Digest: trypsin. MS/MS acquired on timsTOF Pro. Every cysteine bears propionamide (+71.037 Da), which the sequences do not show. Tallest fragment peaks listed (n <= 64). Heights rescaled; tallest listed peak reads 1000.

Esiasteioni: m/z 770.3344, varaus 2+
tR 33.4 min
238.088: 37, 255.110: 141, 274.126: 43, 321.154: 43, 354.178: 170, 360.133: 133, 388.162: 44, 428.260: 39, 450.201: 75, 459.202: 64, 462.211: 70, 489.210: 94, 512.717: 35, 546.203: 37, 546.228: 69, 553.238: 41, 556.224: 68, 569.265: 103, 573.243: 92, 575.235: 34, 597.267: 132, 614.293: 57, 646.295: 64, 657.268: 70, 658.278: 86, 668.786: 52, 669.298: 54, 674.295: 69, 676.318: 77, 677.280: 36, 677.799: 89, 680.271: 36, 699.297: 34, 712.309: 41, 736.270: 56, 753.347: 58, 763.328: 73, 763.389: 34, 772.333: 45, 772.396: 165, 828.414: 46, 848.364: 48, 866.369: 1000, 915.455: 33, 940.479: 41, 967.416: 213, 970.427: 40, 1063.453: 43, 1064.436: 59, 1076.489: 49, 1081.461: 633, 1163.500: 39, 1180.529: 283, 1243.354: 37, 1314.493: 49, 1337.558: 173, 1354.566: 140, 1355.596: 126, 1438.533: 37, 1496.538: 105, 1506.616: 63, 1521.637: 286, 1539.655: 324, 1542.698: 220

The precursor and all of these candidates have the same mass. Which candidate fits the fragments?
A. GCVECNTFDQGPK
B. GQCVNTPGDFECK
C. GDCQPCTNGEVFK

Option B: GQCVNTPGDFECK. Series b and y, matched ions: 0 for A, 13 for B and 0 for C.

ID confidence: high
Fragment ions:
m/z 321.154: y2
m/z 360.133: b3
m/z 388.162: int. CVN
m/z 450.201: y3
m/z 459.202: b4
m/z 489.210: int. CVNT
m/z 556.224: b5-NH3
m/z 573.243: b5
m/z 597.267: y4
m/z 646.295: a6
m/z 657.268: b6-NH3
m/z 668.786: y11-H2O++
m/z 674.295: b6
m/z 677.799: y11++
m/z 848.364: y7-H2O
m/z 866.369: y7
m/z 967.416: y8
m/z 1063.453: y9-H2O
m/z 1064.436: y9-NH3
m/z 1081.461: y9
m/z 1163.500: y10-NH3
m/z 1180.529: y10
m/z 1337.558: y11-NH3
m/z 1354.566: y11
m/z 1539.655: precursor